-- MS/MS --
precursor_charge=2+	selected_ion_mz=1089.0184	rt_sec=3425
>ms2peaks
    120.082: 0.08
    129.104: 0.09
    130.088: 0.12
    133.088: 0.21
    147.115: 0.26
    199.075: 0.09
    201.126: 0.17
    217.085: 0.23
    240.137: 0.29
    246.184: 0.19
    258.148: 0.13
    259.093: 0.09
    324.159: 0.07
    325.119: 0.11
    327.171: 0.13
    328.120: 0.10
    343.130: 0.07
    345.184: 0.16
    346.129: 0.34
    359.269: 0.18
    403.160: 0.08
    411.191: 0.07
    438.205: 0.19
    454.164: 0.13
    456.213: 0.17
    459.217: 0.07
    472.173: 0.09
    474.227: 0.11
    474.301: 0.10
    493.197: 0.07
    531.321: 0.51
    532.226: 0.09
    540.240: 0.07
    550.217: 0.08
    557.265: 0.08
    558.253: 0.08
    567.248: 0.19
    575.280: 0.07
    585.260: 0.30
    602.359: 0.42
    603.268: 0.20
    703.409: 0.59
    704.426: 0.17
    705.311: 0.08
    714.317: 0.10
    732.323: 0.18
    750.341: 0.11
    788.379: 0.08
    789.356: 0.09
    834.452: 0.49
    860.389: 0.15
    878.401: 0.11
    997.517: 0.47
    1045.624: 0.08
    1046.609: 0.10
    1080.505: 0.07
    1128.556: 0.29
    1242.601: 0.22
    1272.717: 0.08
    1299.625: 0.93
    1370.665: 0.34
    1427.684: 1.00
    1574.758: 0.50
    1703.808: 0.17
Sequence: GSLSEEFGAGNMYMTAGDLVK
How sure: 99%
Formula: C93H145N23O33S2
Calculated mass: 2175.9817 Da
Cleavages seen: 18 of 20
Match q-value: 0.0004
Neutral mass: 2176.022 Da
Residues the ladder does not order: G1-L3
What each peak is:
ion	m/z
y1+	147.115
y2+	246.184
y3+	359.269
y4+	474.301
y5+	531.321
y6+	602.359
y7+	703.409
y8+	834.452
y9+	997.517
y10+	1128.556
y11+	1242.601
y12+	1299.625
y13+	1370.665
y14+	1427.684
y15+	1574.758
y16+	1703.808
b3+	258.148
b4+	345.184
b5+	474.227
b6+	603.268
b7+	750.341
b9+	878.401
y1-H2O+	129.104
y1-NH3+	130.088
b3-H2O+	240.137
b4-H2O+	327.171
b5-H2O+	456.213
b6-H2O+	585.260
b7-H2O+	732.323
b8-H2O+	789.356
b9-H2O+	860.389
parent-NH3++	1080.505
int(SE-H2O)	199.075
int(SL)	201.126
int(SE)	217.085
int(SEE-H2O)	328.120
int(SEE)	346.129
int(LSEE)	459.217
int(SEEF)	493.197
imm(F)	120.082

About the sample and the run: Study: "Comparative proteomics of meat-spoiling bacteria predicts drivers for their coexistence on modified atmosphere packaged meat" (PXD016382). Sample conditions: material: bacterial cells; medium: meat simulation medium; time: exponential growth phase. Proteolytic enzyme: trypsin. Instrument: Q Exactive HF-X; fragmentation: HCD.